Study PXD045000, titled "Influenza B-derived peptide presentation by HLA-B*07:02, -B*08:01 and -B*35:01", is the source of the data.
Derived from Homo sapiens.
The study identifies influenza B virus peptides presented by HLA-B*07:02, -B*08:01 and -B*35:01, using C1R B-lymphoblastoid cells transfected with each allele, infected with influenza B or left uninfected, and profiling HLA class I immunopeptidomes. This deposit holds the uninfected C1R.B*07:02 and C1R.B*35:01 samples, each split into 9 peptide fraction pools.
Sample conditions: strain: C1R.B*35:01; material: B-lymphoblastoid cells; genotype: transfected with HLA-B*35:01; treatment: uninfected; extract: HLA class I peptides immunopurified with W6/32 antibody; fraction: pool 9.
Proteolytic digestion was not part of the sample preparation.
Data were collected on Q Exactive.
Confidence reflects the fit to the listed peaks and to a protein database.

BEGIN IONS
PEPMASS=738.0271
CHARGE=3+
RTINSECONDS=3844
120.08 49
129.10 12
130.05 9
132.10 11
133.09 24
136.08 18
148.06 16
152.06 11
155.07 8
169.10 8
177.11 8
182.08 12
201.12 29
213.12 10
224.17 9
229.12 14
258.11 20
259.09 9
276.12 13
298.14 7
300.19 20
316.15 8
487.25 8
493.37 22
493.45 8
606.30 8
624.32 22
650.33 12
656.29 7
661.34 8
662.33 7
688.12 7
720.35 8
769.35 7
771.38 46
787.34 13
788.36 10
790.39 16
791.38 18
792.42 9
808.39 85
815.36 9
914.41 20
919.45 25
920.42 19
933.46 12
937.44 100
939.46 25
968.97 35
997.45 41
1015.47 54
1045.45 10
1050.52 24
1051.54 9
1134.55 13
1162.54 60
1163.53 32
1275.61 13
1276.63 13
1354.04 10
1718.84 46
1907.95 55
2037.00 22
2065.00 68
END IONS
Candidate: DLDADREVTFLEASRFAQE
Estimated probability: 0.99
Error: +6.8 ppm | Cleavages seen: 11 of 18 | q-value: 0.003 | Protein: Ras-related protein Rab-4A (RAB4A, P20338) | Position in protein: 129-147 | Organism: Homo sapiens | Neutral mass: 2211.059 Da | Residues the ladder does not order: D1-L2, D3-E7, V8-T9, A13-S14
Fragment assignments: y8 (937.44), y7 (808.39), b18 (2065.00), b10 (1162.54), b9 (1015.47), b15 (1718.84), b9-H2O (997.45), b17++ (968.97), a2 (201.12), y9 (1050.52), a18 (2037.00), y2-H2O (258.11), y7-NH3 (791.38), y1 (148.06), y7-H2O (790.39), b2 (229.12), y2 (276.12), a10 (1134.55), b11 (1275.61), y5 (650.33), b16++ (933.46), y2-NH3 (259.09), b7 (815.36), y1-H2O (130.05), a3 (316.15)